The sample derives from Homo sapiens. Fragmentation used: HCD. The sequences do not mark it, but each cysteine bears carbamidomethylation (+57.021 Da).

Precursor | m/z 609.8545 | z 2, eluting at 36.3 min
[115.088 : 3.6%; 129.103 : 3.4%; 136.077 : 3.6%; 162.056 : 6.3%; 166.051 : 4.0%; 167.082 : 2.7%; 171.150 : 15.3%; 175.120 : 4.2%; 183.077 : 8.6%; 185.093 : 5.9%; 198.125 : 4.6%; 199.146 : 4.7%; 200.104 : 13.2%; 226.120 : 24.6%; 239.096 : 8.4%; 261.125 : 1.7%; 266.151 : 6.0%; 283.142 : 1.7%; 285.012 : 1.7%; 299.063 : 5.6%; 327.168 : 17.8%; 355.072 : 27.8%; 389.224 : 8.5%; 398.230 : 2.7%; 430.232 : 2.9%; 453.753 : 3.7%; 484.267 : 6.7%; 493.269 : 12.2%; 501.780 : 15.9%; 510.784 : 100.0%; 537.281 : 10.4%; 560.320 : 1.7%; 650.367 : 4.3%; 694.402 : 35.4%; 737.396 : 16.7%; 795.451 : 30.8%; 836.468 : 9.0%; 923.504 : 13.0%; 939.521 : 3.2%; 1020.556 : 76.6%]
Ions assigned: 175.120 = y1 +R, 484.267 = y4 +HTA, 694.402 = y6 +PL, 795.451 = y7 +T, 398.230 = y7^2, 923.504 = y8 +Q, 1020.556 = y9 +P, 510.784 = y9^2, 560.320 = y10^2 +V, 199.146 = b2 +VV, 389.224 = y7-H2O^2, 501.780 = y9-H2O^2, 171.150 = a2, 198.125 = int. PQ-CO, 226.120 = int. PQ, 327.168 = int. PQT
Proposed sequence: VVPQTPLHTAR [0.99]
Theoretical neutral mass: 1217.6881 Da
Mass error: +5.2 ppm
Intensity explained: 69%
Cleavages seen: 7 of 10
Source protein: MAP kinase-activated protein kinase 3 (MAPKAPK3, Q16644)
Organism: Homo sapiens
Order taken from the database: P6-L7, H8-A10